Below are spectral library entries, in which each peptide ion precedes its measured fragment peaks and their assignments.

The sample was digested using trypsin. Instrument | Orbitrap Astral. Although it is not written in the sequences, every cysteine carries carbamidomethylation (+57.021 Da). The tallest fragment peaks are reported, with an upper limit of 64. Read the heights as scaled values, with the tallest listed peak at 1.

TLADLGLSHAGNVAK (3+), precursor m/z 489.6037
[110.071,0.03] [immonium H] [119.081,0.07] [129.102,0.09] [y(1)-H2O] [130.086,0.07] [y(1)-NH3]
[142.122,0.03] [143.118,0.09] [internal LG-CO] [147.113,0.16] [y(1)] [157.133,0.04]
[169.133,0.03] [171.112,0.03] [internal LG] [175.119,0.03] [187.071,0.04] [internal AD]
[187.144,1.00] [a(2)] [195.076,0.03] [197.128,0.03] [b(2)-H2O] [201.123,0.07] [y(2)-NH3]
[202.120,0.04] [213.159,0.03] [215.139,0.23] [b(2)] [218.150,0.11] [y(2)]
[229.118,0.03] [internal DL] [230.113,0.15] [255.135,0.03] [272.171,0.06]
[278.153,0.05] [286.139,0.05] [internal DLG] [300.155,0.07] [internal LAD] [349.195,0.03]
[357.176,0.09] [internal ADLG] [359.239,0.04] [392.209,0.03] [y(8)++] [392.709,0.06]
[400.984,0.04] [401.985,0.11] [402.982,0.09] [431.259,0.03] [y(4)]
[470.261,0.04] [474.266,0.05] [477.262,0.07] [y(10)++] [477.762,0.12]
[491.265,0.18] [533.803,0.04] [y(11)++] [534.304,0.15] [559.319,0.09] [y(6)]
[587.351,0.05] [591.317,0.03] [y(12)++] [591.818,0.10] [601.330,0.04]
[618.332,0.03] [626.834,0.05] [y(13)++] [627.336,0.29] [696.378,0.06] [y(7)]
[697.381,0.07] [737.377,0.04] [750.413,0.17] [783.410,0.07] [y(8)]
[784.412,0.13] [897.494,0.03] [936.454,0.05] [953.517,0.04] [y(10)]
[954.517,0.09] [965.489,0.04] [1036.526,0.04] [1067.604,0.03]
ID confidence: confident, 99%

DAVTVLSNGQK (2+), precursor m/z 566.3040
[159.076,0.29] [a(2)] [178.053,0.34] [187.071,0.75] [b(2)] [286.139,0.46] [b(3)]
[369.177,0.39] [b(4)-H2O] [387.187,0.36] [b(4)] [533.268,0.72] [y(5)] [622.299,0.25]
[646.350,1.00] [y(6)] [648.330,0.26] [745.419,0.66] [y(7)] [846.467,0.74] [y(8)]
ID confidence: confident, 99%

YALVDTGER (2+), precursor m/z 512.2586
[110.071,0.14] [129.102,0.21] [130.086,0.20] [136.075,0.90] [immonium Y]
[151.039,0.17] [175.118,0.22] [y(1)] [185.165,0.17] [207.112,0.61] [a(2)]
[235.107,1.00] [b(2)] [255.145,0.16] [348.191,0.29] [b(3)] [456.743,0.17]
[462.230,0.52] [y(4)] [577.256,0.88] [y(5)] [628.339,0.16] [676.325,0.63] [y(6)]
[789.407,0.77] [y(7)] [860.446,0.25] [y(8)]
ID confidence: confident, 99%

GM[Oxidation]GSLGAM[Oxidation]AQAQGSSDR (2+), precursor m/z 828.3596
[175.119,0.29] [y(1)] [188.037,0.25] [205.064,0.35] [b(2)] [349.117,0.34] [b(4)]
[377.177,0.22] [y(3)] [427.164,0.24] [521.230,0.73] [y(5)] [649.289,0.42] [y(6)]
[720.326,1.00] [y(7)] [848.384,0.27] [y(8)] [919.419,0.59] [y(9)] [1002.458,0.29] [y(10)-CH4SO]
[1073.494,0.26] [y(11)-CH4SO] [1130.515,0.71] [y(12)-CH4SO] [1194.514,0.96] [y(12)]
ID confidence: confident, 99%

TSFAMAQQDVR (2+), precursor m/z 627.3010
[120.080,1.00] [immonium F] [136.075,0.42] [178.053,0.46] [189.087,0.29] [b(2)]
[197.128,0.38] [210.025,0.30] [274.187,0.44] [y(2)] [296.196,0.60]
[318.144,0.34] [b(3)-H2O] [336.155,0.42] [b(3)] [444.244,0.37] [716.367,0.66] [y(6)]
[841.440,0.50] [847.409,0.62] [y(7)] [918.443,0.74] [y(8)] [1065.512,0.31] [y(9)]
ID confidence: confident, 99%